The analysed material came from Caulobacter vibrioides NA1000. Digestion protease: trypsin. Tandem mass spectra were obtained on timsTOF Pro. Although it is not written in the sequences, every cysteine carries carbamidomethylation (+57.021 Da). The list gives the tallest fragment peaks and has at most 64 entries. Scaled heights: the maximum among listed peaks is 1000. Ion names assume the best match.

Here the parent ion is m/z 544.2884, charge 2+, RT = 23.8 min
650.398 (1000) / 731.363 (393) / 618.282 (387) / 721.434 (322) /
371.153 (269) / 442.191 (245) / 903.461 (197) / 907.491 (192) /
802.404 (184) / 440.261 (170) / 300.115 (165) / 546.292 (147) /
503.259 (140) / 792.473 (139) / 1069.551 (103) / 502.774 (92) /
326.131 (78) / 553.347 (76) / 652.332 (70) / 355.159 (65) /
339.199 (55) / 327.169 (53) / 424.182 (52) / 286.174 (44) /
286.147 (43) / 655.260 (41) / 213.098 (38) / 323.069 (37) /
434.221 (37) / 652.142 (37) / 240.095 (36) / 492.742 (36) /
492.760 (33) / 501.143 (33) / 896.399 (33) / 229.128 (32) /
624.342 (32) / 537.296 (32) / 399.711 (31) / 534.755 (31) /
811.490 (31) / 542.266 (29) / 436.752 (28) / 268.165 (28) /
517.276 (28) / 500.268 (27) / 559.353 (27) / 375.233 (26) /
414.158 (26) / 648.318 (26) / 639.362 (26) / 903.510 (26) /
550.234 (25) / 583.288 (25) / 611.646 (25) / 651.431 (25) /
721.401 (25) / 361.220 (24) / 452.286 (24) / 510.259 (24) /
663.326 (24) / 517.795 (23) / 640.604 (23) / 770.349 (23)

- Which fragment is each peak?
  b3-H2O 268.165, y2-NH3 286.147, b3 286.174, b4-H2O 339.199, b5-H2O 452.286, y9-NH3 2+ 500.268, y4 503.259, y5 618.282, y6 731.363, y7 802.404, y8 903.461

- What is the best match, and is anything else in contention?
  ALTALDAEQR, secure, 99%

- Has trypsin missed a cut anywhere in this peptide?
  None.

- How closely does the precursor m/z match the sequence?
  The deviation from the calculated m/z of 544.2907 is -4.3 ppm.

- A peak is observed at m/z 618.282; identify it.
  At m/z 618.282 the ion is y5, which denotes the last 5 residues (DAEQR), charge 1+.